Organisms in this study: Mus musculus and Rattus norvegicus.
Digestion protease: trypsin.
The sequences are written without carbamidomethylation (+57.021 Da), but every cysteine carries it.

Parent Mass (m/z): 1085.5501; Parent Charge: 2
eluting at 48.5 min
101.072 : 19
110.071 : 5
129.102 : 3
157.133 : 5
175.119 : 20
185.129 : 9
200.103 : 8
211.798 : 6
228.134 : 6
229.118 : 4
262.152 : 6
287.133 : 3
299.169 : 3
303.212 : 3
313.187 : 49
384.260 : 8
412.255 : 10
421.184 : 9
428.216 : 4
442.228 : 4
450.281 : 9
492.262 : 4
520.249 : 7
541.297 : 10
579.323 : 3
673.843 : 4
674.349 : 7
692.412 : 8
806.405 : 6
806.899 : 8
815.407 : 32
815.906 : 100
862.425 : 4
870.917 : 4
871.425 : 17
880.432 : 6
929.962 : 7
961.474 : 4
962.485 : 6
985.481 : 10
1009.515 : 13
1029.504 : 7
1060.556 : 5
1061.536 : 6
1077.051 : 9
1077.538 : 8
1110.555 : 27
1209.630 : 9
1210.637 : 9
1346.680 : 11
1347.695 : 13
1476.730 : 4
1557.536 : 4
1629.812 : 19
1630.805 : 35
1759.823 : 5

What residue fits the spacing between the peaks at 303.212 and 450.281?
Spacing 147.069 -> phenylalanine (F), residue mass 147.068.

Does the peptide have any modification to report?
The answer is no.

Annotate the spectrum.
  175.119 y1 +R
  303.212 y2 +K
  450.281 y3 +F
  579.323 y4 +E
  692.412 y5 +L
  1009.515 y8 +GME
  1110.555 y9 +T
  1209.630 y10 +V
  1346.680 y11 +H
  673.843 y11++
  1629.812 y14 +PGE
  815.407 y14++
  185.129 b2 +LA
  313.187 b3 +Q
  412.255 b4 +V
  541.297 b5 +E
  961.474 b9
  806.899 y14-NH3++
  870.917 y15-H2O++
  871.425 y15-NH3++
  806.405 b8-H2O
  157.133 a2
  384.260 a4
  1077.051 prec-NH3++
  200.103 internal AQ
  228.134 internal QV
  229.118 internal VE
  299.169 internal AQV
  421.184 internal PGEH
  428.216 internal AQVE
  520.249 internal PGEHV
  101.072 imm(Q)
  110.071 imm(H)
  1210.637 y10 iso1
  1630.805 y14 iso1

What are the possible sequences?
{"LAQVEPGEHVTGMELEFKR": 0.99}

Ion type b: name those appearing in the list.
b2, b3, b4, b5 and b9.